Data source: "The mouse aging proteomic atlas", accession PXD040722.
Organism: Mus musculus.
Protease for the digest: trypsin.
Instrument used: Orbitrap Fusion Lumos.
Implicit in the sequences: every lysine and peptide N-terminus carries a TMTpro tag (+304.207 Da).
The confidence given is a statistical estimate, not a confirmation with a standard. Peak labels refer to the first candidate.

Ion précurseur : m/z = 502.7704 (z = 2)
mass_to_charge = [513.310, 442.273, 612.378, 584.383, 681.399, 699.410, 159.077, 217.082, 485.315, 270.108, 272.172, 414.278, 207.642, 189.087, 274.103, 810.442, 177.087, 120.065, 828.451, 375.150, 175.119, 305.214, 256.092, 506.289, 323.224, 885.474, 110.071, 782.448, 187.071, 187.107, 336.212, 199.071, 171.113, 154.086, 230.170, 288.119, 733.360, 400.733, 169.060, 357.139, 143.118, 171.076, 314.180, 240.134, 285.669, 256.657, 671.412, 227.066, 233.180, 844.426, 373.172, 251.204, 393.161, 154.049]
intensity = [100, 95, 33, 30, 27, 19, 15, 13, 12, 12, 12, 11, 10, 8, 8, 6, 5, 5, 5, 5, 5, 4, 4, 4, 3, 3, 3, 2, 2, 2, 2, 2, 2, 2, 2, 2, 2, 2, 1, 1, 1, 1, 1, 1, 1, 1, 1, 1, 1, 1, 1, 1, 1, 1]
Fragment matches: Imm-H at 110.071; y1 at 120.065; int(AV-CO) at 143.118; y2-H2O at 159.077; int(EG-H2O) at 169.060; int(AV) at 171.113; y2 at 177.087; int(EG) at 187.071; int(VS) at 187.107; int(SE-CO) at 189.087; int(SE-H2O) at 199.071; int(SE) at 217.082; int(SEG-H2O) at 256.092; int(SEG) at 274.103; y3-H2O at 288.119; tag ion at 305.214; int(VSEG) at 373.172; y4-H2O at 375.150; y4 at 393.161; a1 at 414.278; b1 at 442.273; a2 at 485.315; b2 at 513.310; a3 at 584.383; b3 at 612.378; a4 at 671.412; b4-H2O at 681.399; b4 at 699.410; b5-H2O at 810.442; b5 at 828.451; b6 at 885.474
Leading candidate: HAVSEGT
How sure: 98%
Calculated monoisotopic mass: 1003.5259 Da; Explained intensity: 86%; Backbone bonds with an ion: 6 of 6; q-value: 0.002; Neutral mass: 1003.526 Da; Specificity: one end was not made by the enzyme; Order taken from the database: none